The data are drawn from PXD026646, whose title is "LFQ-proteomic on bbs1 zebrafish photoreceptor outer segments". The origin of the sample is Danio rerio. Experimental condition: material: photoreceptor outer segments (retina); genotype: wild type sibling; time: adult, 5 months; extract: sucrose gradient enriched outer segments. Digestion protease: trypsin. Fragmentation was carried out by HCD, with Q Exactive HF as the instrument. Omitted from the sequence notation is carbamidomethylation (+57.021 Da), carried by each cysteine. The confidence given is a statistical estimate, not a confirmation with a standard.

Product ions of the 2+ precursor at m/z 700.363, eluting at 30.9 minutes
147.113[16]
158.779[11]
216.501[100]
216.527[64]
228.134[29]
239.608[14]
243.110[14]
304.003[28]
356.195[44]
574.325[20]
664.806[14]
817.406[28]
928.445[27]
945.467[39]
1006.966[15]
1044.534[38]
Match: LNQVQDQVNDVK
Chance of being right: 99%
Other possibilities: -
PTMs: none
Monoisotopic mass: 1398.7103 Da
Explained intensity: 51%
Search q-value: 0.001
Neutral mass: 1398.711 Da
Order not shown by the fragments: L1-N2, D6-Q7, V8-V11
Labelled peaks: b3 = 356.195, y8 = 945.467, y9 = 1044.534, b2 = 228.134, y7 = 817.406, y8-NH3 = 928.445, y5 = 574.325, y1 = 147.113, NQ internal = 243.110